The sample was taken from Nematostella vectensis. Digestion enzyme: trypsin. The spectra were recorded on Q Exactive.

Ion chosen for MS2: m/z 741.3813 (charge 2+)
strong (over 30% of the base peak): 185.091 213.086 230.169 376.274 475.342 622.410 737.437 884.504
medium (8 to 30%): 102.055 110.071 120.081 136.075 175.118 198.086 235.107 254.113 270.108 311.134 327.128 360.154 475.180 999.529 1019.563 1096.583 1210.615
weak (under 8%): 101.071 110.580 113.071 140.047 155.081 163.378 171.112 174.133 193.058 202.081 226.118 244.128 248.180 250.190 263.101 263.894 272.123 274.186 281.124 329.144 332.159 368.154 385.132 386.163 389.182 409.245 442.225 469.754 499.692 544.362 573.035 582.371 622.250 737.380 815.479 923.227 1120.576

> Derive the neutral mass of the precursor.
Applying (m/z − 1.00728) × 2 yields 1480.748 Da.

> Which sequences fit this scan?
[Acetyl]-AASGGPDFDFVK[TMT6plex]
Reliability: probable

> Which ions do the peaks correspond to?
376.274  y1
475.342  y2
622.410  y3
737.437  y4
884.504  y5
999.529  y6
1096.583  y7
1210.615  y9
185.091  b2
272.123  b3
329.144  b4
386.163  b5
254.113  b3-H2O
311.134  b4-H2O
368.154  b5-H2O
244.128  a3
155.081  int. GP
202.081  int. SGG
213.086  int. PD
235.107  int. DF-CO
263.101  int. DF
270.108  int. GPD
327.128  int. GGPD
360.154  int. PDF
475.180  int. PDFD
622.250  int. PDFDF
120.081  immonium F
230.169  whole tag